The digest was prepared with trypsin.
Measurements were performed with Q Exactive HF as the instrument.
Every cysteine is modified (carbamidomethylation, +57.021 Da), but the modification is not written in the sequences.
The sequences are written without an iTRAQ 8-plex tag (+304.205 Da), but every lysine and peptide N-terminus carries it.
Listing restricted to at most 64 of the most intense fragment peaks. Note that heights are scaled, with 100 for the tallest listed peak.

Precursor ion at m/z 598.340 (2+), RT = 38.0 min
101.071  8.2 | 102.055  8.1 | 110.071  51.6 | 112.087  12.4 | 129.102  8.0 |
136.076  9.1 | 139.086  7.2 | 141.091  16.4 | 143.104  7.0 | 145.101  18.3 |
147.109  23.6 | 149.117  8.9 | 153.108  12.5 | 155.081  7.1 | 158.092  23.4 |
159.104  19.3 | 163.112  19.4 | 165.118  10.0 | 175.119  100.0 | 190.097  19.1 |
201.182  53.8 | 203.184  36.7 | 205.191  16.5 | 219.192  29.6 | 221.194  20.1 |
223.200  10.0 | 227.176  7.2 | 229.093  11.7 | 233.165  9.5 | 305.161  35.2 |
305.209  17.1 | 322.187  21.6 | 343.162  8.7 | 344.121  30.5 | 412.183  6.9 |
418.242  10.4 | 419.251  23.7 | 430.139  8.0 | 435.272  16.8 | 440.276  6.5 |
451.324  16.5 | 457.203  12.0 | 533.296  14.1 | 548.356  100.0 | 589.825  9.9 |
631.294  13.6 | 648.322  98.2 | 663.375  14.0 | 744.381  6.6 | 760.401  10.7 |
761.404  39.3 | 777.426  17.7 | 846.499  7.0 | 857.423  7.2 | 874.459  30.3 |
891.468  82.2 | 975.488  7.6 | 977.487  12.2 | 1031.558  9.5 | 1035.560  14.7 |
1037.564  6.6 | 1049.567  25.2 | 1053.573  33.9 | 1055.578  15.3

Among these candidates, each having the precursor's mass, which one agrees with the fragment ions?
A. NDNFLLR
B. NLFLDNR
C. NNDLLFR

C fits best.

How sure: very strong
Fragment assignments: 112.087 -> imm(R-NH3), 158.092 -> y1-NH3, 175.119 -> y1, 227.176 -> internal-LL, 305.161 -> y2-NH3, 305.209 -> tag ion, 322.187 -> y2, 343.162 -> internal-NDL, 418.242 -> y3-NH3, 419.251 -> b1, 435.272 -> y3, 533.296 -> b2, 548.356 -> y4, 589.825 -> precursor-NH3²⁺, 631.294 -> b3-NH3, 648.322 -> b3, 663.375 -> y5, 744.381 -> b4-NH3, 760.401 -> y6-NH3, 761.404 -> b4, 777.426 -> y6